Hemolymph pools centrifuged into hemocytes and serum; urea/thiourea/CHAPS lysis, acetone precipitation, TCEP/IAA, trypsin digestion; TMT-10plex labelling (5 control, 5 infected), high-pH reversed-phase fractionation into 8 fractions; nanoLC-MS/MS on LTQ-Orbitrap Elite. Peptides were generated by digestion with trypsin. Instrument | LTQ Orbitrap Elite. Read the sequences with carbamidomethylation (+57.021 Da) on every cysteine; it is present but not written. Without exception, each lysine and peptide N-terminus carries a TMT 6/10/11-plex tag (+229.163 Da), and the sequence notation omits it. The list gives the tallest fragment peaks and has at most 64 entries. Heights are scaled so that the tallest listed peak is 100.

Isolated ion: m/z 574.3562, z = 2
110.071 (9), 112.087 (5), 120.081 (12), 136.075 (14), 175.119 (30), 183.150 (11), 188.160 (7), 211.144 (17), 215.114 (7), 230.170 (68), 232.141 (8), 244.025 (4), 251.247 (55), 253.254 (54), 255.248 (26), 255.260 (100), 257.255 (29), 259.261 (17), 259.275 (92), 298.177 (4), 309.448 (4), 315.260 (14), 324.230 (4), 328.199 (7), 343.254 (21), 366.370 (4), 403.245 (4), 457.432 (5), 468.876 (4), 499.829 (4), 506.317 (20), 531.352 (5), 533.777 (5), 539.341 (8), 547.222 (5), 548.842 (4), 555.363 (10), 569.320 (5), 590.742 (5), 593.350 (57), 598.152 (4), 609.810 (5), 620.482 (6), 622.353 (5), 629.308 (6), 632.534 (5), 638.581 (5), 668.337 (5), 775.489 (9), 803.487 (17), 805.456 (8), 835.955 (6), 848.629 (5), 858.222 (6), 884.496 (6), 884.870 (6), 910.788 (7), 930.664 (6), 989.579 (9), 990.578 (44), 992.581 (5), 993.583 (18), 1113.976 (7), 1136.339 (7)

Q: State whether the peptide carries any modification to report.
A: Nope.

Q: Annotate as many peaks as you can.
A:
  175.12 y1
  232.14 y2
  555.36 y5
  805.46 y7
  343.25 b1
  506.32 b2
  593.35 b3
  803.49 b5
  215.11 y2-NH3
  328.20 y3-NH3
  315.26 a1
  775.49 a5
  298.18 int. SPL
  324.23 int. PLI
  112.09 immonium R-NH3
  136.08 immonium Y
  230.17 whole tag

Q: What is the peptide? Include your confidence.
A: LYSPLIGR
Conf.: almost certain, 98%

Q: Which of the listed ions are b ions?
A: b1, b2, b3 and b5.

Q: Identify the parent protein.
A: kynurenine--oxoglutarate transaminase (MGAL_10B089506, A0A8B6FH74), residues 86 to 93.

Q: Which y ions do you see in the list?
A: y1, y2, y5 and y7.